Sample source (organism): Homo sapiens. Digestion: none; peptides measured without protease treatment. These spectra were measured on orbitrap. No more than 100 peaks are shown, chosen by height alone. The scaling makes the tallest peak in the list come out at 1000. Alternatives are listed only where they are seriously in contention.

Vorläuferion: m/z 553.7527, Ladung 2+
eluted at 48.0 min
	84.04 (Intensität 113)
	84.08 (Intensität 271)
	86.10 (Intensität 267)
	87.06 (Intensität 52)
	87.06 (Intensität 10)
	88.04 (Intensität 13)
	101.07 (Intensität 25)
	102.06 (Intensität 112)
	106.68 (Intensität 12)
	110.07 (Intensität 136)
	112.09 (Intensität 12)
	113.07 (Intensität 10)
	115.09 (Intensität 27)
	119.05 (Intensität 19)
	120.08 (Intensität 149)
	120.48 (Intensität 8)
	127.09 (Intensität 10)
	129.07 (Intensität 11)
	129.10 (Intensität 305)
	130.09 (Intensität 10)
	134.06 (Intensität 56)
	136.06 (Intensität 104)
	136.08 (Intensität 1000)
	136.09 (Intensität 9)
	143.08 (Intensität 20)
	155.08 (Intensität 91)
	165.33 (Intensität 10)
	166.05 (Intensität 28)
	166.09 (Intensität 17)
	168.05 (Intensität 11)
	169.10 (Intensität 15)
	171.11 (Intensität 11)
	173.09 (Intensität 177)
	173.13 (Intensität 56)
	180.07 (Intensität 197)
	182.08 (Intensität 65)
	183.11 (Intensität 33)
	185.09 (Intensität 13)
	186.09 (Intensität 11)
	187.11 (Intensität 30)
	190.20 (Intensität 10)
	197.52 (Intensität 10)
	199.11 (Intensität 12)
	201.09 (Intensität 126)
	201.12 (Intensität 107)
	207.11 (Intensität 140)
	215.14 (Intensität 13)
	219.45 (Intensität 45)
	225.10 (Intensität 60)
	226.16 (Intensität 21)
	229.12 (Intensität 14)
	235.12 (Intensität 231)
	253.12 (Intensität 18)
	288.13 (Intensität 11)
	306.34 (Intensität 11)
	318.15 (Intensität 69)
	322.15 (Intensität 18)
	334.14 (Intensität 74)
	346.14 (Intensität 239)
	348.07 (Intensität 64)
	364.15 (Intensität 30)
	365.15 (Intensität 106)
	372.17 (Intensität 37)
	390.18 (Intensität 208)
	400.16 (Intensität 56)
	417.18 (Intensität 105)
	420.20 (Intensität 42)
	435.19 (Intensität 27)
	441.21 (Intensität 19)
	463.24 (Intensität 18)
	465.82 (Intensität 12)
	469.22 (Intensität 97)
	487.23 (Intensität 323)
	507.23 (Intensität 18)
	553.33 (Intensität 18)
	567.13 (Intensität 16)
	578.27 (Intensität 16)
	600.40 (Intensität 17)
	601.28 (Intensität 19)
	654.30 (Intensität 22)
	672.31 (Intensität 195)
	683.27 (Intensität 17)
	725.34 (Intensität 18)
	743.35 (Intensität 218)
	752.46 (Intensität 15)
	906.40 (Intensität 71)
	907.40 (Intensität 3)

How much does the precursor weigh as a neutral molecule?
1105.491 Da, calculated as (m/z − 1.00728) × 2.

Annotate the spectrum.
166.09 y1 +F, 253.12 y2 +S, 390.18 y3 +H, 487.23 y4 +P, 601.28 y5 +N, 672.31 y6 +A, 743.35 y7 +A, 201.09 b2 +EA, 364.15 b3 +Y, 435.19 b4 +A, 372.17 y3-H2O, 469.22 y4-H2O, 654.30 y6-H2O, 725.34 y7-H2O, 346.14 b3-H2O, 417.18 b4-H2O, 102.06 a1, 173.09 a2, 115.09 int AA-CO, 143.08 int AA, 186.09 int AN, 225.10 int HS, 235.12 int PH, 322.15 int PHS, 420.20 int ANPH, 84.04 immonium E-H2O, 87.06 immonium N, 110.07 immonium H, 120.08 immonium F, 136.08 immonium Y

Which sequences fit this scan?
EAYAANPHSF
Confidence in the match: confident

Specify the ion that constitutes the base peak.
m/z 136.08 is assigned as immonium Y, that is, the immonium ion of tyrosine.

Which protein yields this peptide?
Suppressor of SWI4 1 homolog (PPAN, Q9NQ55), residues 23 to 32.